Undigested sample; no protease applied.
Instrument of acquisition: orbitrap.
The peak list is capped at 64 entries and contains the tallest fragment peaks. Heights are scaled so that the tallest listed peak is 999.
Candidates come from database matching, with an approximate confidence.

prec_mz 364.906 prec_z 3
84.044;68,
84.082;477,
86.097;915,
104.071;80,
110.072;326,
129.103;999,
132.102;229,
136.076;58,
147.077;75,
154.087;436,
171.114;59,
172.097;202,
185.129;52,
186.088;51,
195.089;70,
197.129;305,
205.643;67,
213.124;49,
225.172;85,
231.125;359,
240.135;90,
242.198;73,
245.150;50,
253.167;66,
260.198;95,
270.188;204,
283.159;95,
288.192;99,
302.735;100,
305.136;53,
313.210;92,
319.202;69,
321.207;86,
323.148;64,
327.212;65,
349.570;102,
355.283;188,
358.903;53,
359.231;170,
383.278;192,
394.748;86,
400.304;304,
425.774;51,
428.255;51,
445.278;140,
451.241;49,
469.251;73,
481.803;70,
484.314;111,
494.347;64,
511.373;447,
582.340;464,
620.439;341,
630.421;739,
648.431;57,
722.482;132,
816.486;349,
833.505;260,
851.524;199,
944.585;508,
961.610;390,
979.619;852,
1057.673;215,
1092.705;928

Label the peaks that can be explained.
y1 +L 132.102; y2 +K 260.198; y4 +GQ 445.278; y5 +H 582.340; b3 +RII 383.278; b4 +K 511.373; b5 +H 648.431; b7 +GQ 833.505; b8 +K 961.610; y4-NH3 428.255; y5-NH3²⁺ 283.159; b2-NH3 253.167; b4-NH3 494.347; b5-H2O 630.421; b7-NH3 816.486; b8-NH3 944.585; a2 242.198; a3 355.283; a5 620.439; precursor-H2O³⁺ 358.903; precursor-NH3³⁺ 359.231; precursor 1092.705; internal GQ 186.088; internal HG 195.089; internal HGQ 323.148; internal KHGQ 451.241; imm. Q-NH3 84.044; imm. K-NH3 84.082; imm. L/I 86.097; imm. H 110.072

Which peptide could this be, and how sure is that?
{"RIIKHGQKL": "very high, 99%"}